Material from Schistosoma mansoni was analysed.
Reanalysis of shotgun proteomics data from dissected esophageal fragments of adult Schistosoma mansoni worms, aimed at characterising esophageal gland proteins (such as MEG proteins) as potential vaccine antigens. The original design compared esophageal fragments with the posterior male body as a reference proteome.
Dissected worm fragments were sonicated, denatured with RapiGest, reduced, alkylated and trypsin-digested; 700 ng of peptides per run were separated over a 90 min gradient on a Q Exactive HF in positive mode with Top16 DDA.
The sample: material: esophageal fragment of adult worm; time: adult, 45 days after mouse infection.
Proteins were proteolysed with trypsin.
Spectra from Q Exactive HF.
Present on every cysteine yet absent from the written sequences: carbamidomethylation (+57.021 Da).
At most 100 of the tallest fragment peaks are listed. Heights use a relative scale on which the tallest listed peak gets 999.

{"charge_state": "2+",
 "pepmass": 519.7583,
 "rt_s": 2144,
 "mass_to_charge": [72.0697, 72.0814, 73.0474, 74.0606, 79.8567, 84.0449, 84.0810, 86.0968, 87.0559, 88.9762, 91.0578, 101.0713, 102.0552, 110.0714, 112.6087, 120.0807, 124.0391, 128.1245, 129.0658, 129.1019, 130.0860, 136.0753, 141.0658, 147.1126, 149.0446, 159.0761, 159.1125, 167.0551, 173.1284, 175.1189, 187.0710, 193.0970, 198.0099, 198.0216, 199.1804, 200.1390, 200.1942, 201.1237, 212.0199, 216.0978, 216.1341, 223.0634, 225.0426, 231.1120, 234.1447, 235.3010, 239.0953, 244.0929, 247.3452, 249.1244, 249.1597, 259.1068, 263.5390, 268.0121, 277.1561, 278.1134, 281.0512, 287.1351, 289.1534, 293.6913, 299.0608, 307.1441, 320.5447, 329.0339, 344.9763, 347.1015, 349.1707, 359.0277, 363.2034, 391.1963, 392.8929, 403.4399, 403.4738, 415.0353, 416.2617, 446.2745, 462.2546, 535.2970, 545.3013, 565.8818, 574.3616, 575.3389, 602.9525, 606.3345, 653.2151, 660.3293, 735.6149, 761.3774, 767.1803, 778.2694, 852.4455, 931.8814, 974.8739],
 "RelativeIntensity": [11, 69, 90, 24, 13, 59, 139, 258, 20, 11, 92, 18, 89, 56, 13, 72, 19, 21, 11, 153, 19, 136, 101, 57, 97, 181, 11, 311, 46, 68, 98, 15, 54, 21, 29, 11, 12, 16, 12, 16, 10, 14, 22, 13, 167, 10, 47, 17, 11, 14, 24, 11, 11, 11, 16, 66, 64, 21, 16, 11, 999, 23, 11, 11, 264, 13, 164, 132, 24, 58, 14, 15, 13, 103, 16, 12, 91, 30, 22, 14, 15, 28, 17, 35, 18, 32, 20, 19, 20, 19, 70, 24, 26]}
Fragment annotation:
y1 147.11
y2 234.14
y3 349.17
y4 462.25
y5 575.34
y8 852.45
b2 187.07
b3 244.09
y1-H2O 129.10
y1-NH3 130.09
y2-H2O 216.13
a2 159.08
a3 216.10
int. GGY 278.11
int. GGYL 391.20
immonium E-H2O 84.04
immonium K-NH3 84.08
immonium L/I 86.10
immonium E 102.06
immonium Y 136.08
Sequences that fit:
1) GEGGYLIN[+0.9840]SK | very strong
Modified residues: deamidation on N8
Elemental formula: C45H71N11O17
Share of listed intensity explained: 34%
Bonds covered: 7 of 9
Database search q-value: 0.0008
Protein: Succinate dehydrogenase [ubiquinone] flavoprotein subunit, mitochondrial (G4LY63)
Location: 296-305
Stretches of unproven order: G1-E2, G4-Y5